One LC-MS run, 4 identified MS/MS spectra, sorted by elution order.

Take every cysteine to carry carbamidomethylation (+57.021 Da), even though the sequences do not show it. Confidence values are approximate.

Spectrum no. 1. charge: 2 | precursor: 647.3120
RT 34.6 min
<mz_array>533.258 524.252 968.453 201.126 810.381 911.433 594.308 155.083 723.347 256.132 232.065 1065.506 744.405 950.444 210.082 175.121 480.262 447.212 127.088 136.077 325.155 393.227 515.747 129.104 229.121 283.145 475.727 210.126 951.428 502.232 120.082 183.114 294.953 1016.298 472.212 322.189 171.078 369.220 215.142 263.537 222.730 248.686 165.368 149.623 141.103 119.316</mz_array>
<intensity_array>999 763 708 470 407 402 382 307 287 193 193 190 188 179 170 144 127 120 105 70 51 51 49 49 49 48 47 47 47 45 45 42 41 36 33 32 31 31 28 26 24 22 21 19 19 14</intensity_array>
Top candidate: N[+0.9840]IPGTSENSAFR
Chance of being right: 0.99
Mods: deamidation on N1 | Backbone bonds with an ion: 10 of 11 | Measured neutral mass: 1292.609 Da
Annotation:
  533.258 y10²⁺
  524.252 y10-H2O²⁺
  968.453 y9
  201.126 a2
  810.381 y7
  911.433 y8
  594.308 y5
  155.083 PG internal
  723.347 y6
  256.132 PGT internal
  1065.506 y10
  950.444 y9-H2O
  175.121 y1
  480.262 y4
  447.212 y8-H2O²⁺
  127.088 PG-CO internal
  393.227 y3
  229.121 b2
  475.727 y9-H2O²⁺
  951.428 y9-NH3
  120.082 F immonium
  472.212 PGTSE internal
  322.189 y2
  369.220 IPGT internal

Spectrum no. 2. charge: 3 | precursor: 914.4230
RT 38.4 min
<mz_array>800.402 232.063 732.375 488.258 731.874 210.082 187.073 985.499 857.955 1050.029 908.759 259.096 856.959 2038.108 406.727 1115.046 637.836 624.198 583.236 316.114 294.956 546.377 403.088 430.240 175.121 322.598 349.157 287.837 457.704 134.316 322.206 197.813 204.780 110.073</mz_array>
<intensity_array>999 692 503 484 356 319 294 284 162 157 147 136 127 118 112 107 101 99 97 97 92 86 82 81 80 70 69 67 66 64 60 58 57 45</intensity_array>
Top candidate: [-17.0265]-QSGEEEEEQIHSTGLEYPERPASR
Chance of being right: 0.90
Mods: cyclisation to pyroglutamate on the N-terminus | Backbone bonds with an ion: 10 of 23 | Measured neutral mass: 2740.247 Da
Annotation:
  800.402 y14²⁺
  732.375 y13²⁺+i
  488.258 y8²⁺
  731.874 y13²⁺
  187.073 GE internal
  985.499 y17²⁺
  1050.029 y18²⁺
  908.759 p-NH3³⁺
  259.096 EE internal
  856.959 y15²⁺
  406.727 y7²⁺
  637.836 y11²⁺
  430.240 y4
  175.121 y1
  110.073 H immonium

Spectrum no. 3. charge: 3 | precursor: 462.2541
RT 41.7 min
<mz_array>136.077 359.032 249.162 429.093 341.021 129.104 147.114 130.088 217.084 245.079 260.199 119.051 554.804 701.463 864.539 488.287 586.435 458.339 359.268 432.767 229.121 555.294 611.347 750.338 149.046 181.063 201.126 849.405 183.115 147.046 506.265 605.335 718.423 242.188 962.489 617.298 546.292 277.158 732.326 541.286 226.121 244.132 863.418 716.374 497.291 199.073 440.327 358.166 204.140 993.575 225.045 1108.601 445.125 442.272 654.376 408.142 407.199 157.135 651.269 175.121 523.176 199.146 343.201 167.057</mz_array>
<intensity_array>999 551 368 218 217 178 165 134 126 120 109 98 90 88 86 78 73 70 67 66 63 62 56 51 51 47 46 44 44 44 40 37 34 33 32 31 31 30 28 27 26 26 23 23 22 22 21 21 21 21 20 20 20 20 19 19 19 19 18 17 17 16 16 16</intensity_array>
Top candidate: YLDEYDKVVLK
Chance of being right: 0.99
Mods: none | Backbone bonds with an ion: 10 of 10 | Measured neutral mass: 1383.740 Da
Annotation:
  136.077 Y immonium
  249.162 a2
  129.104 y1-H2O
  147.114 y1
  130.088 y1-NH3
  217.084 DE-CO internal
  245.079 DE internal
  260.199 y2
  554.804 y9²⁺
  701.463 y6
  488.287 y8-H2O²⁺
  586.435 y5
  458.339 y4
  359.268 y3
  432.767 y7²⁺
  229.121 LD internal
  611.347 y10²⁺
  201.126 LD-CO internal
  506.265 YDKV internal
  242.188 y2-H2O
  546.292 y9-NH3²⁺
  277.158 b2
  244.132 DK internal
  497.291 y8²⁺
  440.327 y4-H2O
  358.166 LDE internal
  993.575 y8
  1108.601 y9
  442.272 DKVV internal
  408.142 DEY internal
  407.199 YDK internal
  523.176 DEYD internal
  199.146 VV internal
  343.201 DKV internal

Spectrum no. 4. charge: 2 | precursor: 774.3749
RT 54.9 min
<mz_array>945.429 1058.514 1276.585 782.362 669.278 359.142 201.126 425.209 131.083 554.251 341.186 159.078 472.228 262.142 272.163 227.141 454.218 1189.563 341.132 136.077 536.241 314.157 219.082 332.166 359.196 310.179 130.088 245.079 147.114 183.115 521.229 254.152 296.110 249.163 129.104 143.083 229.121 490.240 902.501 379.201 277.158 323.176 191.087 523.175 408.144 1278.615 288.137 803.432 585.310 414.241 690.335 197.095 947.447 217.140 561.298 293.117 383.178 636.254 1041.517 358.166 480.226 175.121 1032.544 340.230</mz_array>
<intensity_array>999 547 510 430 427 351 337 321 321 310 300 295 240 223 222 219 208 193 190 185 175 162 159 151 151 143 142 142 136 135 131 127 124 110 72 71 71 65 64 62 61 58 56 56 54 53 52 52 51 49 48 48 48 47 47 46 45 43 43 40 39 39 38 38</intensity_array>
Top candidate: SAISMLYLDEYDK
Chance of being right: 0.99
Mods: none | Backbone bonds with an ion: 11 of 12 | Measured neutral mass: 1546.735 Da
Annotation:
  945.429 y7
  1058.514 y8
  1276.585 y10
  782.362 y6
  669.278 y5
  201.126 IS internal
  425.209 y3
  131.083 a2
  554.251 y4
  341.186 b4-H2O
  159.078 b2
  472.228 b5-H2O
  262.142 y2
  272.163 b3
  1189.563 y9
  136.077 Y immonium
  536.241 y4-H2O
  314.157 ISM-H2O internal
  219.082 SM internal
  332.166 ISM internal
  359.196 b4
  130.088 y1-NH3
  245.079 DE internal
  147.114 y1
  183.115 IS-H2O internal
  521.229 YLDE internal
  254.152 b3-H2O
  249.163 LY-CO internal
  129.104 y1-H2O
  229.121 LD internal
  490.240 b5
  277.158 LY internal
  191.087 SM-CO internal
  523.175 DEYD internal
  408.144 DEY internal
  585.310 b6-H2O
  293.117 EY internal
  358.166 LDE internal

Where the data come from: The sample was obtained from Homo sapiens. Fragmentation mode: HCD.